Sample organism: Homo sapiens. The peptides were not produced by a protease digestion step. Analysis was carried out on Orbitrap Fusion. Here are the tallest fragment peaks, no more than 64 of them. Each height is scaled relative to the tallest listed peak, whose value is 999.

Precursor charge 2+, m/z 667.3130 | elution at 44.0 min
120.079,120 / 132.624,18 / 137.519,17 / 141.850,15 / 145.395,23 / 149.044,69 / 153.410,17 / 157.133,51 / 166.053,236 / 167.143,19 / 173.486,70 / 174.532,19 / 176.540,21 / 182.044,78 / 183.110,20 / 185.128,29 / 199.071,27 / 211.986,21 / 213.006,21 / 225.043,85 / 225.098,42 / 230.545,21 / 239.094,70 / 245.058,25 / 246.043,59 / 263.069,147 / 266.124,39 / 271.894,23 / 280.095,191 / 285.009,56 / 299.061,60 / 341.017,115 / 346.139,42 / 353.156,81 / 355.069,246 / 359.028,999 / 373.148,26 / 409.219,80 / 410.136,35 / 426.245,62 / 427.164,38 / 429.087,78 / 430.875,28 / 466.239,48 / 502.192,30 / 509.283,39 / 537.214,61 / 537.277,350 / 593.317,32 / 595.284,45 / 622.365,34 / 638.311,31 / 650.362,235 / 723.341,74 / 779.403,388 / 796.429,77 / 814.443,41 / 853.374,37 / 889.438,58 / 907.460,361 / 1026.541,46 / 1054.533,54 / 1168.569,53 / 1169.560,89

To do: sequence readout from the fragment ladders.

The precursor m/z of 667.3130 at charge 2+ translates to a neutral mass of 1332.611 Da.

Take water plus a proton (19.018) as the start and read the y series from the C-terminus:
y1 166.053: +147.035 = M(+15.99)
y2 280.095: +114.042 = N
y3 427.164: +147.069 = F
From the end of the y ladder to the whole peptide (MH+): 906.45 = a gap, not read here

b series, N-terminal residue first, counted from a proton (1.007):
b2 185.128: +184.121 = a gap that could be A + L/I
b4 409.219: +224.091 = a gap that could be H + S
b5 537.277: +128.058 = Q
b6 650.362: +113.085 = L/I
b7 779.403: +129.041 = E
b8 907.460: +128.057 = Q
b9 1054.533: +147.073 = F
b10 1168.569: +114.036 = N
What remains between the final b ion and the whole peptide (MH+, less water)? 147.04 = M(+15.99)

Result: (184.121 Da)(224.091 Da)QLEQFNM(+15.99), incomplete where a mass is shown. Each L may be isoleucine.

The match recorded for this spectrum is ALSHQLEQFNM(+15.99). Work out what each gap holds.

184.121 Da is AL, whose residues add up to 184.121.
224.091 Da is SH, whose residues add up to 224.091.
Whole peptide: calculated 1332.613 Da, measured 1332.611.

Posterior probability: 99%
Fragment ions:
- 166.053: y1
- 280.095: y2
- 427.164: y3
- 185.128: b2
- 409.219: b4
- 537.277: b5
- 650.362: b6
- 779.403: b7
- 907.460: b8
- 1054.533: b9
- 1168.569: b10
- 263.069: y2-NH3
- 410.136: y3-NH3
- 537.214: y4-H2O
- 157.133: a2
- 509.283: a5
- 622.365: a6
- 1026.541: a9
- 225.098: internal SH
- 266.124: internal HQ
- 353.156: internal SHQ
- 466.239: internal LSHQ
- 120.079: Imm-F